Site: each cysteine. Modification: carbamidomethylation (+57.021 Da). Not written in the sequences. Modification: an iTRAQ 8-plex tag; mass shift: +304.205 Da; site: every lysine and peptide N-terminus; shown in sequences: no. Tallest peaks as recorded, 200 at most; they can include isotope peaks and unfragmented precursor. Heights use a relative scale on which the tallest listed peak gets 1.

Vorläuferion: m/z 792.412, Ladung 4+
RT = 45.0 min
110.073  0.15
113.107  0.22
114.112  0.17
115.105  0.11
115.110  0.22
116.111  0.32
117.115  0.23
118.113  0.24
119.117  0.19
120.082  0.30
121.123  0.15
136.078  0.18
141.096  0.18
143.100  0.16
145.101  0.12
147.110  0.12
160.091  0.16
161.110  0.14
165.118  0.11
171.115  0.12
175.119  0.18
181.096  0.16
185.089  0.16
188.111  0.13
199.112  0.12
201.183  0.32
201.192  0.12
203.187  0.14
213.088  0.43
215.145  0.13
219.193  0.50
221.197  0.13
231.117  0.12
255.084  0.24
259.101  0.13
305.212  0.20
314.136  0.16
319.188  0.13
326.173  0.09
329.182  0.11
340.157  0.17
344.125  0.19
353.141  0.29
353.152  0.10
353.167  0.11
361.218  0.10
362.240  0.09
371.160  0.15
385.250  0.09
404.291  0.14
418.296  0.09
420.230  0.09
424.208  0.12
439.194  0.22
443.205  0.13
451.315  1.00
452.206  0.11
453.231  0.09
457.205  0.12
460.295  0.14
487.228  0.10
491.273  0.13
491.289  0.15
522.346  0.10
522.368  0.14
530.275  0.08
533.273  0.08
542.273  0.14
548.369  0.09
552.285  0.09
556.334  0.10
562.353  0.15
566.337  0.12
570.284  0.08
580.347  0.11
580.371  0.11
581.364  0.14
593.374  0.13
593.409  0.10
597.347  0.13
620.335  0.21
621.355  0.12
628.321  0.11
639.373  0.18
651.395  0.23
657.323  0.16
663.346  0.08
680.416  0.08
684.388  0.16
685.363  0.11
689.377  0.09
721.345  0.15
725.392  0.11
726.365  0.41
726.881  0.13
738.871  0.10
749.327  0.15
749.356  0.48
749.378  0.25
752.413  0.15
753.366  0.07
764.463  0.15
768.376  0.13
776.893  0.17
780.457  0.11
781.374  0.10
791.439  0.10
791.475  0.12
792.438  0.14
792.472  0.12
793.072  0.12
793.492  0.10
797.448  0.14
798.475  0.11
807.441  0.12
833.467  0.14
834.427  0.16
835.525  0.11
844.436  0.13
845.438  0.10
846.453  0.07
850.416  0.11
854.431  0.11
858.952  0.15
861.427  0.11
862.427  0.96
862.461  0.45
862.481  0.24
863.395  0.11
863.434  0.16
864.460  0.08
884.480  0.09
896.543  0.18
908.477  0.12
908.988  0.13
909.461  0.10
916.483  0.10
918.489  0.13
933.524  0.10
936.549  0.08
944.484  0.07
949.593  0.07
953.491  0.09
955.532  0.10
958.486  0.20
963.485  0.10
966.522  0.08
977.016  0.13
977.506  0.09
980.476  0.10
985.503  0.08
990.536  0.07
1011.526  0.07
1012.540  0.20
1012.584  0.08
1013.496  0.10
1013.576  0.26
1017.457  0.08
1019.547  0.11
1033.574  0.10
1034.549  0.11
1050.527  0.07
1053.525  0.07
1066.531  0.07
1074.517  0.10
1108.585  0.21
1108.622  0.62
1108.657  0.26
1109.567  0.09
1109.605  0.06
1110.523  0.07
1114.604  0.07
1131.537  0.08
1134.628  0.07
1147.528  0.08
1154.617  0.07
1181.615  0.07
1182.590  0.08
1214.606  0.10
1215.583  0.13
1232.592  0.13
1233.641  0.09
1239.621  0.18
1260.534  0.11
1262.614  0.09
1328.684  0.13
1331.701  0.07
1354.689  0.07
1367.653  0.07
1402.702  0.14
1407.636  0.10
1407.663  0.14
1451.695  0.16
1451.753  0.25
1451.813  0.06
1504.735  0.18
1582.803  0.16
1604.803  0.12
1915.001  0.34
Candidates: {"GEEEIPDGTVAVLTPDMPDVLSHVSVR": 0.99}
Modifications: only the fixed ones; Monoisotopic mass: 3165.6170 Da; Share of listed intensity explained: 26%; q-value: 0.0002; From protein: Uncharacterized protein (Ahy_B03g062802, A0A444ZVR5); Location: 1060-1086; Taxon: Arachis hypogaea; Neutral mass: 3165.619 Da
Matched peaks: y10 at 1108.622 | b4 at 749.356 | b5 at 862.461 | y13(2+) at 726.365 | reporter at 116.111 | y13 at 1451.753 | reporter at 118.113 | reporter at 117.115 | reporter at 113.107 | reporter at 115.110 | y11(2+) at 620.335 | intact tag at 305.212 | internal PDM at 344.125 | reporter at 119.117 | y1 at 175.119 | y8 at 896.543 | y14(2+) at 776.893 | reporter at 114.112 | internal TPD at 314.136 | y6 at 684.388 | imm H at 110.073 | reporter at 121.123 | b11 at 1402.702 | y4 at 460.295 | y7 at 797.448 | b2 at 491.273 | y14-17(2+) at 768.376 | b5-18 at 844.436 | y17(2+) at 918.489 | y5 at 597.347 | b9 at 1232.592 | internal GTVA at 329.182 | reporter at 115.105 | y3 at 361.218 | b7 at 1074.517 | b9-18 at 1214.606 | b5-18 iso1 at 845.438 | b1 at 362.240 | internal IPD at 326.173 | b8 at 1131.537 | y12 at 1354.689

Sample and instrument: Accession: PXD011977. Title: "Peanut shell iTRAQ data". The biological material was derived from Arachis hypogaea. Recorded for this sample: run type: fraction series; material: shell; extract: high-pH reversed-phase peptide fraction; itraq channels: mixed treatment conditions. Proteolysis was carried out with trypsin. Run on TripleTOF 5600.